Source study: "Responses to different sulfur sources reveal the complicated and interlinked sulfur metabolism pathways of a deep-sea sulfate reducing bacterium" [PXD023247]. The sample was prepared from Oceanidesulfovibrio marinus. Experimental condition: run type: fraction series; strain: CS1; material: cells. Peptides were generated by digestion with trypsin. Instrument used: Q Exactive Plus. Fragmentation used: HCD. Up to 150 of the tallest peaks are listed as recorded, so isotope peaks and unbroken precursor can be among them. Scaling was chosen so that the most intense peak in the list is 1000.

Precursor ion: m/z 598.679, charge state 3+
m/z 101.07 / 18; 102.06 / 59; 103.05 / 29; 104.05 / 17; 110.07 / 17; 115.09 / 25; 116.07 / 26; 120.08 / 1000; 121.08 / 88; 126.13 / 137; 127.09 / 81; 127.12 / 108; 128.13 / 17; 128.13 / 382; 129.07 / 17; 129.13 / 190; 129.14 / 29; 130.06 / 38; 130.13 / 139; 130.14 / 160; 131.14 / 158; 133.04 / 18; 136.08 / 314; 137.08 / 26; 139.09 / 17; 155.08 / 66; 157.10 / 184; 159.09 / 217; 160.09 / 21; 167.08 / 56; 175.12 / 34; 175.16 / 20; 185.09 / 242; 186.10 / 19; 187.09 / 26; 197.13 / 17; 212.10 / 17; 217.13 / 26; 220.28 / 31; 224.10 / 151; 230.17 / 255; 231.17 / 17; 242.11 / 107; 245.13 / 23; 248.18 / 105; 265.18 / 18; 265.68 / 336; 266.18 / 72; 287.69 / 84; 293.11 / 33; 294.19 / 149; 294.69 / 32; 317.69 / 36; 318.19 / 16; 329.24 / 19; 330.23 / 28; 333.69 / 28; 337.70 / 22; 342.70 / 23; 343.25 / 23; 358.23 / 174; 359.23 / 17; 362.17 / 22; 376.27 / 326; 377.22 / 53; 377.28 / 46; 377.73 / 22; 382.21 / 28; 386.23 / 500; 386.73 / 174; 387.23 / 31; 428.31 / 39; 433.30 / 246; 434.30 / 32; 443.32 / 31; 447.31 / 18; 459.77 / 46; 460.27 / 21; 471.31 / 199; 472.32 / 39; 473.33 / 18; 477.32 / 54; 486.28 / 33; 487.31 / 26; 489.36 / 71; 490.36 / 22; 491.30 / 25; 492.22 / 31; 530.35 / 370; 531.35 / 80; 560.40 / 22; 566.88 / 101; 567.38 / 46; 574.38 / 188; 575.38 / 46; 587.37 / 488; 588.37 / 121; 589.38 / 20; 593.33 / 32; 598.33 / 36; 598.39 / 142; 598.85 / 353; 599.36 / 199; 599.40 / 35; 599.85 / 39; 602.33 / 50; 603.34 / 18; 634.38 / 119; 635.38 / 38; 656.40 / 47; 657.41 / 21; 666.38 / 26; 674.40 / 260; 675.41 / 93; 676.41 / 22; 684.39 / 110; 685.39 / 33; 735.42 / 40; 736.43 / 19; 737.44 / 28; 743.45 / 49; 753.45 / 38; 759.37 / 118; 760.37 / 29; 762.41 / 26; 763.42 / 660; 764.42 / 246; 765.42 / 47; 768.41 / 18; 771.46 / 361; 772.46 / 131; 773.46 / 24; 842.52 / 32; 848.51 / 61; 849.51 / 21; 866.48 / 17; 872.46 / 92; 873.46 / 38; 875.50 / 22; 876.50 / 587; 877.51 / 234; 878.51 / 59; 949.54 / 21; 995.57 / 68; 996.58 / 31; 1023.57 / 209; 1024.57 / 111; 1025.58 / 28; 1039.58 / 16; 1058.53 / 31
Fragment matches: 120.08 (imm(F)) | 763.42 (b4) | 876.50 (b5) | 386.23 (y6++) | 587.37 (y4) | 128.13 (tag reporter) | 530.35 (y3) | 771.46 (y6) | 265.68 (y3++) | 376.27 (y1) | 136.08 (imm(Y)) | 674.40 (y5) | 230.17 (whole tag) | 433.30 (y2) | 764.42 (b4 13C) | 185.09 (internal PS) | 877.51 (b5 13C) | 1023.57 (b6) | 471.31 (b2) | 129.13 (tag reporter) | 157.10 (internal PS-CO) | 358.23 (b1) | 386.73 (y6++ 13C) | 130.14 (tag reporter) | 131.14 (tag reporter) | 224.10 (internal PSG-H2O) | 294.19 (y4++) | 130.13 (tag reporter) | 126.13 (tag reporter) | 772.46 (y6 13C) | 588.37 (y4 13C) | 634.38 (b3) | 1024.57 (b6 13C) | 127.12 (tag reporter) | 242.11 (internal PSG) | 675.41 (y5 13C) | 121.08 (imm(F) 13C) | 127.09 (internal GP-CO) | 531.35 (y3 13C) | 266.18 (y3++ 13C) | 995.57 (a6) | 155.08 (internal GP) | 848.51 (a5) | 878.51 (b5 13C2) | 102.06 (imm(E)) | 167.08 (internal PS-H2O) | 377.22 (y6-H2O++) | 765.42 (b4 13C2) | 377.28 (y1 13C) | 459.77 (y7++) | 735.42 (a4) | 472.32 (b2 13C) | 753.45 (y6-H2O) | 635.38 (b3 13C) | 293.11 (internal YE) | 434.30 (y2 13C) | 294.69 (y4++ 13C) | 387.23 (y6++ 13C2) | 996.58 (a6 13C) | 443.32 (a2) | 129.14 (tag reporter) | 1025.58 (b6 13C2) | 330.23 (a1) | 137.08 (imm(Y) 13C) | 217.13 (internal FP-CO) | 773.46 (y6 13C2) | 245.13 (internal FP) | 337.70 (y5++) | 377.73 (y6-H2O++ 13C) | 676.41 (y5 13C2) | 849.51 (a5 13C) | 460.27 (y7++ 13C) | 589.38 (y4 13C2) | 186.10 (internal PS 13C) | 736.43 (a4 13C) | 101.07 (imm(Q)) | 231.17 (whole tag 13C) | 212.10 (internal GPG) | 128.13 (tag reporter) | 359.23 (b1 13C)
Ranking:
  [TMT6plex]-QIYELFPSGPGK[TMT6plex] (0.99)
Modifications: a TMT 6/10/11-plex tag on the N-terminus and a TMT 6/10/11-plex tag on K12 | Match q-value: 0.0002 | Source protein: Sulfite reductase (tusE, A0A6P1ZFL0) | Residues: 79-90 | Species: Oceanidesulfovibrio marinus | Observed mass: 1793.015 Da | Residues whose order the peaks leave open: none